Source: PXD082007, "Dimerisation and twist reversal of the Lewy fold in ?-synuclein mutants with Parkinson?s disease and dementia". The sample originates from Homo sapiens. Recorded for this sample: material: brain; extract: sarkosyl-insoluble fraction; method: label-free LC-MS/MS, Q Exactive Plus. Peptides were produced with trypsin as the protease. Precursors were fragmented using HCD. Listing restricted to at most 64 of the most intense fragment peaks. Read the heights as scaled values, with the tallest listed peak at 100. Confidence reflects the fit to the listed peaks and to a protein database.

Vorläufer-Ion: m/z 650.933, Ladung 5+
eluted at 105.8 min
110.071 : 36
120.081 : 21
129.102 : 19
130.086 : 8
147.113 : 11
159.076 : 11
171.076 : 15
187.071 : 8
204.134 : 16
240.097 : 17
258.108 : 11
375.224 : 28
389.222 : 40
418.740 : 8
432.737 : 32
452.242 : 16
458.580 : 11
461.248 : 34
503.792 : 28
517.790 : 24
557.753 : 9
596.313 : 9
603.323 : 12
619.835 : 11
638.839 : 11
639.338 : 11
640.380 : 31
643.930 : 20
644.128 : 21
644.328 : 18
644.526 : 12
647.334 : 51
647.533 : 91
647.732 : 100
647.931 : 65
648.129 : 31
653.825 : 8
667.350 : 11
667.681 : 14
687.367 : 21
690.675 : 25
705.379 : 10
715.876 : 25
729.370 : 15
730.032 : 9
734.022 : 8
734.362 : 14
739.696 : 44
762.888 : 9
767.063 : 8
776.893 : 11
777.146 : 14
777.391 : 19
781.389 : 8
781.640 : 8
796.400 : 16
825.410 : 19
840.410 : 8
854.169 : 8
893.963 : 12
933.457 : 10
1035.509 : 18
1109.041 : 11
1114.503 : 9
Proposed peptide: RLLQEHSGIFGFSVSHTTRNPRPGEENGK (confidence 0.90)
Modifications: none | Monoisotopic mass: 3249.6392 Da | Bond coverage: 11 of 28 | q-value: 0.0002 | Protein match: Guanylate kinase (GUK1, Q16774) | Residues: 23-51 | Organism: Homo sapiens | Measured neutral mass: 3249.629 Da
Ions assigned:
110.071 : 36 = Imm-H
120.081 : 21 = Imm-F
129.102 : 19 = y1-18
130.086 : 8 = y1-17
147.113 : 11 = y1
159.076 : 11 = internal GE-28
171.076 : 15 = unassigned
187.071 : 8 = internal GE
204.134 : 16 = y2
240.097 : 17 = internal QE-18
258.108 : 11 = internal QE
375.224 : 28 = unassigned
389.222 : 40 = b6^2+
418.740 : 8 = unassigned
432.737 : 32 = b7^2+
452.242 : 16 = b8-18^2+
458.580 : 11 = unassigned
461.248 : 34 = b8^2+
503.792 : 28 = unassigned
517.790 : 24 = b9^2+
557.753 : 9 = unassigned
596.313 : 9 = unassigned
603.323 : 12 = unassigned
619.835 : 11 = b11^2+
638.839 : 11 = unassigned
639.338 : 11 = unassigned
640.380 : 31 = b5
643.930 : 20 = unassigned
644.128 : 21 = unassigned
644.328 : 18 = unassigned
644.526 : 12 = unassigned
647.334 : 51 = precursor-18^5+
647.533 : 91 = precursor-17^5+
647.732 : 100 = precursor-17^5+ 13C
647.931 : 65 = precursor-17^5+ 13C2
648.129 : 31 = precursor-17^5+ 13C3
653.825 : 8 = unassigned
667.350 : 11 = unassigned
667.681 : 14 = unassigned
687.367 : 21 = unassigned
690.675 : 25 = y19^3+
705.379 : 10 = unassigned
715.876 : 25 = unassigned
729.370 : 15 = unassigned
730.032 : 9 = unassigned
734.022 : 8 = unassigned
734.362 : 14 = unassigned
739.696 : 44 = y20^3+
762.888 : 9 = unassigned
767.063 : 8 = unassigned
776.893 : 11 = unassigned
777.146 : 14 = unassigned
777.391 : 19 = y21^3+
781.389 : 8 = unassigned
781.640 : 8 = unassigned
796.400 : 16 = y22^3+
825.410 : 19 = y23^3+
840.410 : 8 = y15^2+
854.169 : 8 = unassigned
893.963 : 12 = unassigned
933.457 : 10 = y17^2+
1035.509 : 18 = y19^2+
1109.041 : 11 = y20^2+
1114.503 : 9 = unassigned